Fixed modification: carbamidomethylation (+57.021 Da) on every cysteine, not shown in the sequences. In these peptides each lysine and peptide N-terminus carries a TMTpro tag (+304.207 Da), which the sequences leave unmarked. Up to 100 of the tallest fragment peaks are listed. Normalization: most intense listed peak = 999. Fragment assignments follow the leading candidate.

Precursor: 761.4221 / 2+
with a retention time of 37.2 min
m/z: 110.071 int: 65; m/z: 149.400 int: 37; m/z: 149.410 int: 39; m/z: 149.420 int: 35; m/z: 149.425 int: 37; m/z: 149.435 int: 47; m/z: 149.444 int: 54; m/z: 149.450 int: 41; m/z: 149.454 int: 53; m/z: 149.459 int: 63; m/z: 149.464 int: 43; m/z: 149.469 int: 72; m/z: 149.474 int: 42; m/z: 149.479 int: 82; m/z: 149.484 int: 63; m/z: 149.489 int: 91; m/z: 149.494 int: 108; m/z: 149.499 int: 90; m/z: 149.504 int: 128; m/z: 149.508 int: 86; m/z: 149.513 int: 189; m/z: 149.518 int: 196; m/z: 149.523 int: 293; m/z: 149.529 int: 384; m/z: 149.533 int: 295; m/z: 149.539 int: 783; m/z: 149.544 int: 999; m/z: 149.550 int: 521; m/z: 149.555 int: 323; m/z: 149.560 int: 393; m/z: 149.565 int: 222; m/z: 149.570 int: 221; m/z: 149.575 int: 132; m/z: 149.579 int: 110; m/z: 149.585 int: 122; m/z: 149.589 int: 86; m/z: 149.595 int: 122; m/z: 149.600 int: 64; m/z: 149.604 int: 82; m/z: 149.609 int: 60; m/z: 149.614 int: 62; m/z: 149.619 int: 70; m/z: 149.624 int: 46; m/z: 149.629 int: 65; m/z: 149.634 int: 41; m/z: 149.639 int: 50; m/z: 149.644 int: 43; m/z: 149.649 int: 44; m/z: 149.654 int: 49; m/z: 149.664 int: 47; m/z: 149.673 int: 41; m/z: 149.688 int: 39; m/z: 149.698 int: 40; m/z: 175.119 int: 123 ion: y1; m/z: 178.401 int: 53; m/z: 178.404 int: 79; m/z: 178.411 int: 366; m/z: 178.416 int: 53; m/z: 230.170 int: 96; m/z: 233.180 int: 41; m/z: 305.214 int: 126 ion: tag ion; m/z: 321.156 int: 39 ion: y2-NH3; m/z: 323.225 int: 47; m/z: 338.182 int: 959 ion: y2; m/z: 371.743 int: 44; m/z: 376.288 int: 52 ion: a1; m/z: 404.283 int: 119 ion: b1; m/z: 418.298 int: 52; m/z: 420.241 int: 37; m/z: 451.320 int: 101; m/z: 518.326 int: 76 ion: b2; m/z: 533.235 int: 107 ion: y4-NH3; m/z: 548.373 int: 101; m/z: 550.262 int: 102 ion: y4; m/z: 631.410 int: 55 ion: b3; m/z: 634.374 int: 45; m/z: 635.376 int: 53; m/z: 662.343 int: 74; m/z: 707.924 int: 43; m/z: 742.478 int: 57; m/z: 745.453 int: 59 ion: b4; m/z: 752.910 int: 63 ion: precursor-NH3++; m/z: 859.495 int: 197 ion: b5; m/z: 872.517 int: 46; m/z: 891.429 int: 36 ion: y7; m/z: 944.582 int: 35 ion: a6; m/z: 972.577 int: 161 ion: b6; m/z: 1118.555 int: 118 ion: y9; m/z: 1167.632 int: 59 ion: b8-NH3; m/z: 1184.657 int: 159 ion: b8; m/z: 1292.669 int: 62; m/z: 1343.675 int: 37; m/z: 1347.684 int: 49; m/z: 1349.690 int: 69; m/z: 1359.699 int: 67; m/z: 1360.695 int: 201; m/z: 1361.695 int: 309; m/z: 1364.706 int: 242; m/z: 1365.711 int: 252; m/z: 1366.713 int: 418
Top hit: VNLNNIPDYR
Est. probability: 0.99
Alternatives: none close
Modified residues: only the fixed ones; Elemental formula: C61[13C]7H109N17[15N]2O20; Backbone bonds with an ion: 8 of 9; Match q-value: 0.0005; Measured neutral mass: 1520.830 Da; Cleavage: one end was not made by the enzyme; Stretches of unproven order: P7-D8

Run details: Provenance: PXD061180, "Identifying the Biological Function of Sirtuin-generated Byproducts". Origin (species): Homo sapiens. Proteolytic enzyme: trypsin. The mass spectrometer used was Orbitrap Fusion Lumos, with HCD as the fragmentation method.